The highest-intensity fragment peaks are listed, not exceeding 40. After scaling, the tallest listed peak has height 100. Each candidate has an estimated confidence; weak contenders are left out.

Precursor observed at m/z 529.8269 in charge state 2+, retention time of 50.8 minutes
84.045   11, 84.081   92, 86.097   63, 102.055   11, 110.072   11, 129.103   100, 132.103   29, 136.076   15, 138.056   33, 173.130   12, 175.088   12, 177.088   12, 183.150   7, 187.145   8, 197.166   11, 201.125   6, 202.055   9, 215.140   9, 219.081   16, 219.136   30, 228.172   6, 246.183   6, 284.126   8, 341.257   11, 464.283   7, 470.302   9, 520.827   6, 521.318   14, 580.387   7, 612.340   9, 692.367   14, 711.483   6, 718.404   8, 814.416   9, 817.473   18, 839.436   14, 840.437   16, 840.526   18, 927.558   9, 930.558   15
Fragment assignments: y_1 +L = 132.103; y_2 +S = 219.136; y_6 = 718.404; y_7 +V = 817.473; y_8 +L = 930.558; b_3 +KLV = 341.257; b_6 +KEI = 711.483; b_7 +E = 840.526; b_8 +S = 927.558; b_8++ = 464.283; y_2-H2O = 201.125; b_5-H2O = 580.387; p-H2O++ = 520.827; p-NH3++ = 521.318; int LVKE = 470.302; E-H2O immonium = 84.045; K-NH3 immonium = 84.081; L/I immonium = 86.097; E immonium = 102.055
Best candidate: KLVKEIESL
Probability: 99%
Not ruled out: none in contention
Modified residues: none | Monoisotopic mass: 1057.6383 Da | Mass error: +0.9 ppm | Explained intensity: 52% | Backbone bonds with an ion: 6 of 8 | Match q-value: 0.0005 | Neutral mass: 1057.639 Da

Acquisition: Sample species: Homo sapiens. Experimental condition: run type: fraction series; strain: SK-N-MC expressing HLA-A*02:01; material: cells; health: Ewing sarcoma; treatment: interferon gamma; dose: 100 IU/mL; time: 24 h; extract: HLA class I peptides (bb7.2 immunoprecipitation); fraction: 10. Protease: none. Note that the data were acquired on Orbitrap Fusion with HCD fragmentation.